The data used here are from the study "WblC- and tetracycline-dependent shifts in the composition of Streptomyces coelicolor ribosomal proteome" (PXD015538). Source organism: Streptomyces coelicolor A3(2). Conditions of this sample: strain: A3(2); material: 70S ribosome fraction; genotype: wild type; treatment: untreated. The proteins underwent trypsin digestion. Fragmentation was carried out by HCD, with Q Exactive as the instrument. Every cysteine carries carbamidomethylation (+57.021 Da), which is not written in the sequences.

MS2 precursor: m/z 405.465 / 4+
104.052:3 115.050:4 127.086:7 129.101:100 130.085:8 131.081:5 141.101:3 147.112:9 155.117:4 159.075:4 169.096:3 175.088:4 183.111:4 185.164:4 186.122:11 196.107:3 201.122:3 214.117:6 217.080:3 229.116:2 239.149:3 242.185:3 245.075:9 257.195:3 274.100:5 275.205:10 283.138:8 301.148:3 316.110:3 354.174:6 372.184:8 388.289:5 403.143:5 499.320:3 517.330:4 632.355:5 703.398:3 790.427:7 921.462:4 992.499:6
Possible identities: {"GGVLDGKAMSADEIKK": "99%"}
Mods: none
Chemical formula: C68H119N19O24S
Matched intensity: 74%
Bond coverage: 11 of 15
Protein match: Large ribosomal subunit protein uL10 (rplJ, P41103)
Organism: Streptomyces coelicolor
Order taken from the database: L4-K7
Peak assignments: 104.052 -> immonium M, 115.050 -> b2, 129.101 -> y1-H2O, 130.085 -> y1-NH3, 147.112 -> y1, 186.122 -> a3, 196.107 -> b3-H2O, 214.117 -> b3, 257.195 -> y2-H2O, 274.100 -> int SAD, 275.205 -> y2, 301.148 -> int DGK, 316.110 -> int ADE, 372.184 -> int DGKA, 388.289 -> y3, 403.143 -> int SADE, 499.320 -> y4-H2O, 517.330 -> y4, 632.355 -> y5, 703.398 -> y6, 790.427 -> y7, 921.462 -> y8, 992.499 -> y9